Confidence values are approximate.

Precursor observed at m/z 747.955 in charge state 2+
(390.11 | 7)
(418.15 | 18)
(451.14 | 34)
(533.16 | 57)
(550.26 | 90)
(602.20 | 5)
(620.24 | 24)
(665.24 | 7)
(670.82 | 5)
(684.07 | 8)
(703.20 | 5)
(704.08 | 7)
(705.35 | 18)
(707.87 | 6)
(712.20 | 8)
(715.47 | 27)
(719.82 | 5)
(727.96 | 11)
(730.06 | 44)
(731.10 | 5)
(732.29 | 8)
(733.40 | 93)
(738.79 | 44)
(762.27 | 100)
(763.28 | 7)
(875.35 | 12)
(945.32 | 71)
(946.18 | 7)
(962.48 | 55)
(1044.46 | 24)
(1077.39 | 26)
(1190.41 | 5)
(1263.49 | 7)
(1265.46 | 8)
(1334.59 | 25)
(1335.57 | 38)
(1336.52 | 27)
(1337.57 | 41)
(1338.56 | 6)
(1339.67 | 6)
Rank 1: (+304.21)-LDSLPDVK(+304.21), 99%
Share of listed intensity explained: 70% | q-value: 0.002 | Protein: UDP-N-acetylglucosamine--peptide N-acetylglucosaminyltransferase 110 kDa subunit (OGT, O15294) | Location: 745-752 | Observed mass: 1493.895 Da | Order taken from the database: none
Fragment assignments:
ion	m/z
a1	390.11
b1	418.15
y1	451.14
b2	533.16
y2	550.26
b3-H2O	602.20
b3	620.24
y3	665.24
a4	705.35
b4	733.40
parent-H2O++	738.79
y4	762.27
y4 isotope	763.28
y5	875.35
b6	945.32
b6 isotope	946.18
y6	962.48
b7	1044.46
y7	1077.39

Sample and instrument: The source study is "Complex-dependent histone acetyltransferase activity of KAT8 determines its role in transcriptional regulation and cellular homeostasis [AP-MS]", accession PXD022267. Biological source: Homo sapiens. Anti-FLAG M2 immunoprecipitation from THP-1 lysates, on-bead LysC/trypsin digestion, TMTpro 16-plex labelling, high-pH reversed-phase fractionation into superfractions; nanoAcquity UPLC, 50 cm EasySpray column, Orbitrap Fusion Lumos SPS-MS3. Sample conditions: strain: THP-1; material: cells, anti-FLAG immunoprecipitate; treatment: anti-FLAG pull-down; mixed bait: parental, FLAG-KANSL2, FLAG-KANSL3, FLAG-KAT8. Protease used: trypsin. MS/MS on Orbitrap Fusion Lumos, fragmentation by CID. MS2 resolution: low (0.5 m/z tolerance).